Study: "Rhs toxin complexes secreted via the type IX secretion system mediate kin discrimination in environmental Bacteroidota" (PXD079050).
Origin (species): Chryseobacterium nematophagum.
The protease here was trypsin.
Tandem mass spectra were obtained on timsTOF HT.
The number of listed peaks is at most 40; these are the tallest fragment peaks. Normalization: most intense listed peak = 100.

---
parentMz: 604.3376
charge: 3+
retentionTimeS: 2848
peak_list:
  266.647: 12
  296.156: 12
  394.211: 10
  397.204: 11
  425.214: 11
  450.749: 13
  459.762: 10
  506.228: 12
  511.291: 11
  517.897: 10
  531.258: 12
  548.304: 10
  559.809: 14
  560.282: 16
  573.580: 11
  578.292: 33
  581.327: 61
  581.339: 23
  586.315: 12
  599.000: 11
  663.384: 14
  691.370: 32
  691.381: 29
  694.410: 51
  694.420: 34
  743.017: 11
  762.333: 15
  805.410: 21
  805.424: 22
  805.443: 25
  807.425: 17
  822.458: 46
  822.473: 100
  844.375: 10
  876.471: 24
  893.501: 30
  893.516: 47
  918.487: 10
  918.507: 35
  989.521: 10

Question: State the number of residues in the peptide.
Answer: 17 residues long.

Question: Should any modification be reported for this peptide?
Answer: The answer is no.

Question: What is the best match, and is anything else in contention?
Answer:
* FKGSGTLNIAQIALSYK (0.99)

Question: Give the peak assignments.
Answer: {"394.211": "b8-H2O++", "397.204": "y3", "450.749": "b9-H2O++", "459.762": "b9++", "560.282": "b6-H2O", "578.292": "b6", "581.327": "y5", "663.384": "a7", "691.381": "b7", "694.410": "y6", "805.424": "b8", "805.443": "y7-NH3", "822.473": "y7", "876.471": "y8-NH3", "893.516": "y8", "918.507": "b9"}

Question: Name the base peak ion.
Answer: The signal at m/z 822.473 is annotated y7: the last 7 residues (QIALSYK), charge 1+.